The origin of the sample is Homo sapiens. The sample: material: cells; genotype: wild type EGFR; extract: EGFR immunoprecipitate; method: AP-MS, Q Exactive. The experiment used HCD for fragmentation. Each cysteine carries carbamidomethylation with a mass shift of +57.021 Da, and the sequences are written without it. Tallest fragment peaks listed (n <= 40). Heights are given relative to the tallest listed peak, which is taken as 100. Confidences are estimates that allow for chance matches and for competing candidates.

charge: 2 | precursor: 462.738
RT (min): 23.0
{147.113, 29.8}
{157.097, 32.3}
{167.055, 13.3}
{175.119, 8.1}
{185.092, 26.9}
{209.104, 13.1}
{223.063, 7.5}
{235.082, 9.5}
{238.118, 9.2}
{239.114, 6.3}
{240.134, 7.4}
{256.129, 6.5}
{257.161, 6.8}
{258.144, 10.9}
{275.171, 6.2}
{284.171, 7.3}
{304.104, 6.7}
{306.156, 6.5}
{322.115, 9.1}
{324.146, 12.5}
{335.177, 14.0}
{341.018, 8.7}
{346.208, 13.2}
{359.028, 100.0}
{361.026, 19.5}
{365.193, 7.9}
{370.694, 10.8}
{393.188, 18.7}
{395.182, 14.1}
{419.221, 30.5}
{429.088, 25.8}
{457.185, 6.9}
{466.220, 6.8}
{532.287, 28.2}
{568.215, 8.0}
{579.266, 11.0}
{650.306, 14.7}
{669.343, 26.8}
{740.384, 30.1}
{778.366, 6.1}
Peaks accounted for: y1 +K 147.113 | y2 +Q 275.171 | y3 +A 346.208 | y4 +W 532.287 | y5 +H 669.343 | y5^2+ 335.177 | y6 +A 740.384 | y6^2+ 370.694 | y7^2+ +P 419.221 | b2 +SP 185.092 | b3 +A 256.129 | b4 +H 393.188 | b5 +W 579.266 | b6 +A 650.306 | b7 +Q 778.366 | y2-18 257.161 | y2-17 258.144 | b3-18 238.118 | a2 157.097 | a4 365.193 | internal AH 209.104 | internal PAH 306.156 | internal HW 324.146 | internal AHW 395.182 | internal AHWA 466.220
Candidates:
* SPAHWAQK: confident
Mods: none | Calculated mass: 923.4613 Da | Bond coverage: 7 of 7 | Protein: Epidermal growth factor receptor (EGFR, P00533) | Position in protein: 1153-1160 | Observed mass: 923.461 Da | Residues the ladder does not order: none